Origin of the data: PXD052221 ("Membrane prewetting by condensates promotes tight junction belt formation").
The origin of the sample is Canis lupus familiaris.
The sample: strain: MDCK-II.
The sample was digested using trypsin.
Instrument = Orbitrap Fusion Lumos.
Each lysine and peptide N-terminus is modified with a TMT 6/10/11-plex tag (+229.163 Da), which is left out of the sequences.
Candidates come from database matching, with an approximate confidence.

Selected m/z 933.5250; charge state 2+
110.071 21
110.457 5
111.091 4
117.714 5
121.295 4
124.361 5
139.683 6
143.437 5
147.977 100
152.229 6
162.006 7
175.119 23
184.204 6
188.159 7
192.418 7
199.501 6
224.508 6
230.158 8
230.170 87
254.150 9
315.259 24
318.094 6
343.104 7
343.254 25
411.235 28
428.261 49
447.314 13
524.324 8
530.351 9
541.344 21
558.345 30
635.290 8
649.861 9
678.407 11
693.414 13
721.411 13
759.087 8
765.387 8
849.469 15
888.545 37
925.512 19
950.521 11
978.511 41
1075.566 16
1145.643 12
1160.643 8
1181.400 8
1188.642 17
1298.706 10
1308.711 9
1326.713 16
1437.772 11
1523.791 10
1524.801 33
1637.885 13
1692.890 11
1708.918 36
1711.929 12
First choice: LSQYQEPIHLPGVR (prob. 0.99)
PTMs: only the fixed ones
Monoisotopic mass: 1865.0362 Da
Precursor error: -0.4 ppm
Cleavages seen: 10 of 13
Measured neutral mass: 1865.035 Da
Stretches of unproven order: S2-Q3, P11-V13
Labelled peaks:
* 230.170 = whole tag
* 428.261 = y4
* 978.511 = b6
* 888.545 = y8
* 558.345 = b3
* 411.235 = y4-NH3
* 343.254 = b1
* 315.259 = a1
* 175.119 = y1
* 110.071 = immonium H
* 541.344 = y5
* 1188.642 = b8
* 1075.566 = b7
* 849.469 = b5
* 721.411 = b4
* 693.414 = a4
* 1145.643 = y10
* 950.521 = a6
* 678.407 = y6
* 1523.791 = y13
* 1308.711 = y11
* 254.150 = int(PGV)
* 530.351 = a3
* 524.324 = y5-NH3